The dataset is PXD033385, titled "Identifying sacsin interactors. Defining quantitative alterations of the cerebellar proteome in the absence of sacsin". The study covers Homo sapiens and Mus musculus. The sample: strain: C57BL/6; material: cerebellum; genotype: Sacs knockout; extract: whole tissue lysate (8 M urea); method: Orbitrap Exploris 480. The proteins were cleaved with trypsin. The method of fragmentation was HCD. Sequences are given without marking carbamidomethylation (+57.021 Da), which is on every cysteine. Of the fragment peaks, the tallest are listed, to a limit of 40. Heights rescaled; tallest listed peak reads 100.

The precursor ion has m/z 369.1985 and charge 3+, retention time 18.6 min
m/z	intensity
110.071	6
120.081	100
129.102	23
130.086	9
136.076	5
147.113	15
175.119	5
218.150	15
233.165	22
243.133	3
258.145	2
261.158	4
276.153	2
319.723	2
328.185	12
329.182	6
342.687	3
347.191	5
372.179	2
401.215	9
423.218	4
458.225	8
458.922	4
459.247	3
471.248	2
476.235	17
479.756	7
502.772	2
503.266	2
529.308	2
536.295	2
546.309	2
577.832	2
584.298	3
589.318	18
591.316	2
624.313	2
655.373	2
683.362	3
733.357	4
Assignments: y1 = 147.11, y2 = 276.15, y3 = 423.22, y7^2 = 479.76, b2 = 261.16, b4 = 546.31, b5 = 683.36, y1-H2O = 129.10, y1-NH3 = 130.09, y2-H2O = 258.15, y7-NH3^2 = 471.25, a2 = 233.17, immonium H = 110.07, immonium F = 120.08
Candidates, best first:
  FLREHFEK, probability 99%
Mods: none | Elemental formula: C52H76N14O13 | Monoisotopic mass: 1104.5716 Da | Mass error: +1.8 ppm | Explained intensity: 59% | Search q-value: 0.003 | Order taken from the database: R3-E4